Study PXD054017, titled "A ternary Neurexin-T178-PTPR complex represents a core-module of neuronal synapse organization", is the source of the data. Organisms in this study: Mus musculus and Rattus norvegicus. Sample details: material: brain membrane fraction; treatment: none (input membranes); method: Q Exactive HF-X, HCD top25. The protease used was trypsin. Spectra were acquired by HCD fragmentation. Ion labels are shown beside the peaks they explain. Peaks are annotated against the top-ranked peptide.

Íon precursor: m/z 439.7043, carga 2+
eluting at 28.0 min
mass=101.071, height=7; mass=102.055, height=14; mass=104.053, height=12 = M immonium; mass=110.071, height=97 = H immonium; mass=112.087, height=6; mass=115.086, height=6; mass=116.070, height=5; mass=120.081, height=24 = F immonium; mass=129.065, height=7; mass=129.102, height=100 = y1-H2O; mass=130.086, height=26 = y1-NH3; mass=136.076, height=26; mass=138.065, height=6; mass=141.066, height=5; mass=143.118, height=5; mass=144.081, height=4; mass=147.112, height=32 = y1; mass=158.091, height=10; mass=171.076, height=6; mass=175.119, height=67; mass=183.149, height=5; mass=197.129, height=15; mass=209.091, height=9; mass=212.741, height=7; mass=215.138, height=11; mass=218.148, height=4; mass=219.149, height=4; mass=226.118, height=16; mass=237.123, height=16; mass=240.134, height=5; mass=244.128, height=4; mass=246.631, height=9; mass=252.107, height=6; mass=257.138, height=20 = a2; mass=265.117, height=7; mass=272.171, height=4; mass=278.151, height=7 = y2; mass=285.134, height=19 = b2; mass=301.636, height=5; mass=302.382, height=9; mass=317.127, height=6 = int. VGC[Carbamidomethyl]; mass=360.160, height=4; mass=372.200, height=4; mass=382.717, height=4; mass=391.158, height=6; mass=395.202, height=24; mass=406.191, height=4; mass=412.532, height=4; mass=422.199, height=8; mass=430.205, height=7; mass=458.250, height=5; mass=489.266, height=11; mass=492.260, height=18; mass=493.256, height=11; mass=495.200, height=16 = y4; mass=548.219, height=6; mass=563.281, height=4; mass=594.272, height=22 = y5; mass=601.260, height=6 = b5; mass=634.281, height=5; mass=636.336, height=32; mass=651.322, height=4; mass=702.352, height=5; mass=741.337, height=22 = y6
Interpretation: HFVGC[Carbamidomethyl]MK, secure, 99%
Elemental formula: C38H59N11O9S2
Calculated monoisotopic mass: 877.3939 Da
Precursor mass error: +0.2 ppm
Explained intensity: 46%
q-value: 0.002